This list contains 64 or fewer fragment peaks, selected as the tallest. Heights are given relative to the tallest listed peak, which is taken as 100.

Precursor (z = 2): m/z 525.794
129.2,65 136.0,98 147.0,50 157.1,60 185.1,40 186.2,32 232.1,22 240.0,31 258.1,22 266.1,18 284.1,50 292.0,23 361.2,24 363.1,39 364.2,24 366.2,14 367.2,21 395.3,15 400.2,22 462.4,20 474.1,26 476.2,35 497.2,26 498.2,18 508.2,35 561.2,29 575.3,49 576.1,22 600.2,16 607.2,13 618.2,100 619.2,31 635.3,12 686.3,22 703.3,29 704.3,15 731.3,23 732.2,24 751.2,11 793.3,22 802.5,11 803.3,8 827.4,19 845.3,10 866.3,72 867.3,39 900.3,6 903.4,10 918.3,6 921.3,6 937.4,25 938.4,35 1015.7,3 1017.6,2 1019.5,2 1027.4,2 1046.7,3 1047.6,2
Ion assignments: 147.0 [y1 +K], 363.1 [y3 +SE], 476.2 [y4 +L], 575.3 [y5 +V], 703.3 [y6 +Q], 866.3 [y7 +Y], 937.4 [y8 +A], 185.1 [b2 +LA], 258.1 [y2-H2O], 686.3 [y6-NH3], 157.1 [a2], 136.0 [imm. Y], 576.1 [y5 M+1], 704.3 [y6 M+1], 867.3 [y7 M+1]
Call: LAYQVLSEK - 99%
Modified residues: none | Elemental formula: C48H79N11O15 | Calculated monoisotopic mass: 1049.5757 Da | Matched intensity: 41% | Bonds covered: 7 of 8 | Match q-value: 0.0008 | Residues the ladder does not order: S7-E8

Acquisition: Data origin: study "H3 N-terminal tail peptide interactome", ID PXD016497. Sample species: Xenopus laevis. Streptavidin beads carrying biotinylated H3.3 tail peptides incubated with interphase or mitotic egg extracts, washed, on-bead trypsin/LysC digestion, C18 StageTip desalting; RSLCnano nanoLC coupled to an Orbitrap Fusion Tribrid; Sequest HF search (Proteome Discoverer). Experimental condition: material: egg extract; extract: biotinylated H3.3 N-terminal tail peptide pull-down, streptavidin beads. Digestion was done with trypsin. Acquired with HCD fragmentation. Expect fragment mass errors of up to 0.5 m/z.